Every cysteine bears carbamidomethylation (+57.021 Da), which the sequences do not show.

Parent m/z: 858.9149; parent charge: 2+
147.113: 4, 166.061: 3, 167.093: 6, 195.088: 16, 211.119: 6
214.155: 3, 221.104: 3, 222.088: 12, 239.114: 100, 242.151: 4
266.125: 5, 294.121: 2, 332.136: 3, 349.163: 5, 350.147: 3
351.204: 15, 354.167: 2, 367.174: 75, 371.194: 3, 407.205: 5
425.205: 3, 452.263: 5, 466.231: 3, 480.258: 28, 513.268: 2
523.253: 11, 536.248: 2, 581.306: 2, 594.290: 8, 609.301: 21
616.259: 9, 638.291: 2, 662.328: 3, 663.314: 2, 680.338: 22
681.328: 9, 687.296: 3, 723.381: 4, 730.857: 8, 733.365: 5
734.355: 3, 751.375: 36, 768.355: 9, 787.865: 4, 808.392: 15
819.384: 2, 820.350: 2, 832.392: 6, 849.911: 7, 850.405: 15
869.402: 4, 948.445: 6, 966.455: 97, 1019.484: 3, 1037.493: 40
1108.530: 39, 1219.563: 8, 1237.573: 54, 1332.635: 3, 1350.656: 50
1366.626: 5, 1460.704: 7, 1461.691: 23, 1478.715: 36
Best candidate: THQIEAAPTSSAGDGFK
Match probability: 99%
Formula: C73H113N21O27; Mass error: +2.2 ppm; Explained intensity: 91%; Protein: Sterol carrier protein 2 (Scp2, G3GW11); Observed mass: 1715.815 Da
Fragment matches: 147.113 y1; 211.119 a2; 214.155 int. QI-CO; 221.104 b2-H2O; 239.114 b2; 242.151 int. QI; 266.125 int. HQ; 349.163 b3-H2O; 350.147 b3-NH3; 351.204 y3; 367.174 b3; 371.194 int. QIE; 452.263 a4; 466.231 y4; 480.258 b4; 523.253 y5; 581.306 a5; 594.290 y6; 609.301 b5; 662.328 b6-H2O; 663.314 b6-NH3; 680.338 b6; 681.328 y7; 723.381 a7; 730.857 y15-H2O++; 733.365 b7-H2O; 734.355 b7-NH3; 751.375 b7; 768.355 y8; 808.392 y16++; 849.911 precursor-H2O++; 850.405 precursor-NH3++; 869.402 y9; 948.445 y10-H2O; 966.455 y10; 1019.484 b10-NH3; 1037.493 y11; 1108.530 y12; 1219.563 y13-H2O; 1237.573 y13; 1332.635 y14-H2O; 1350.656 y14; 1366.626 b14; 1460.704 y15-H2O; 1461.691 y15-NH3; 1478.715 y15

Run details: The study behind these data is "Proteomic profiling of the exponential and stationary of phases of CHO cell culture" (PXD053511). The sample was taken from Cricetulus griseus. The sample: strain: CHO-K1GS (non-antibody producing); material: cell pellet; medium: CD FortiCHO with 4 mM L-glutamine; treatment: cycloheximide before harvest; dose: 100 µg/ml for 5 min; time: 96 h (exponential phase). The digesting enzyme was trypsin. Fragmentation by HCD; spectra measured on Orbitrap Eclipse.